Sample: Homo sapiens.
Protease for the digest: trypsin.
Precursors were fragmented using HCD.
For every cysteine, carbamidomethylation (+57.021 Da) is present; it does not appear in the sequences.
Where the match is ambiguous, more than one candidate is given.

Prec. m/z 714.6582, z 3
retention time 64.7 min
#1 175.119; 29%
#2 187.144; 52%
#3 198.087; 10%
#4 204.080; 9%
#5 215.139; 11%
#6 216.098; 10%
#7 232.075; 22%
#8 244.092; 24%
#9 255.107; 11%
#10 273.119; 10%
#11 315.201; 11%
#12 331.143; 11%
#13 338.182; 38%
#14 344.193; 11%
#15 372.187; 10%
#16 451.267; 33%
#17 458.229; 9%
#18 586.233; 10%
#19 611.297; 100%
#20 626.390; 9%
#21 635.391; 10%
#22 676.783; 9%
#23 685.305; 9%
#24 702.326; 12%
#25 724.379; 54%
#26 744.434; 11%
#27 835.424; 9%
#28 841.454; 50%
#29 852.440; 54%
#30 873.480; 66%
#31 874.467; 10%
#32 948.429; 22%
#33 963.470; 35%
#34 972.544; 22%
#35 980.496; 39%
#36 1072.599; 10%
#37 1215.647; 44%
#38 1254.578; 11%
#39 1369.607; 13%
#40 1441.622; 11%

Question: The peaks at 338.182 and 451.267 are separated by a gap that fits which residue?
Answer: Difference 113.085, in line with leucine or isoleucine (L/I) (residue mass 113.084).

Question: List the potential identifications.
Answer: GTNVCAVAN[Deamidated]GGCQQLCLYR 0.99

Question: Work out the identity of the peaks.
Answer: [(175.12, "y1"), (198.09, "int. TN-H2O"), (204.08, "int. CA-CO"), (216.10, "int. TN"), (232.08, "int. CA"), (244.09, "int. AN[Deamidated]G"), (255.11, "b3-H2O"), (273.12, "b3"), (331.14, "int. VCA"), (338.18, "y2"), (344.19, "a4"), (372.19, "b4"), (451.27, "y3"), (586.23, "b6-NH3"), (611.30, "y4"), (676.78, "y11-NH3 2+"), (685.31, "y11 2+"), (702.33, "b7"), (724.38, "y5"), (835.42, "y6-NH3"), (852.44, "y6"), (963.47, "y7-NH3"), (980.50, "y7"), (1254.58, "y10"), (1369.61, "y11")]

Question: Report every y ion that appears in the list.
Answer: y1, y2, y3, y4, y5, y6, y7, y10 and y11.

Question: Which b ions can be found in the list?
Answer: b3, b4 and b7.